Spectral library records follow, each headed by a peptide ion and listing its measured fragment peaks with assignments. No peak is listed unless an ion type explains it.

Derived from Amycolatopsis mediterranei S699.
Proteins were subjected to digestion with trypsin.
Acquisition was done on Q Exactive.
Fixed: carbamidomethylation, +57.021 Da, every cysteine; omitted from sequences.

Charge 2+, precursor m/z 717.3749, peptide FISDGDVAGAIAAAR
m/z 120.081 intensiteit 548 F immonium
m/z 175.119 intensiteit 100 y1
m/z 201.122 intensiteit 41 internal IS
m/z 203.066 intensiteit 40 internal SD
m/z 233.165 intensiteit 994 a2
m/z 261.159 intensiteit 246 b2
m/z 317.193 intensiteit 27 y3
m/z 348.192 intensiteit 24 b3
m/z 375.114 intensiteit 146 internal SDGD
m/z 388.230 intensiteit 90 y4
m/z 501.315 intensiteit 81 y5
m/z 572.353 intensiteit 28 y6
m/z 629.374 intensiteit 424 y7
m/z 700.410 intensiteit 659 y8
m/z 799.482 intensiteit 262 y9
m/z 914.500 intensiteit 92 y10
m/z 971.526 intensiteit 330 y11
m/z 1086.553 intensiteit 196 y12
m/z 1155.585 intensiteit 24 y13-H2O
m/z 1173.585 intensiteit 999 y13
Est. probability: 99%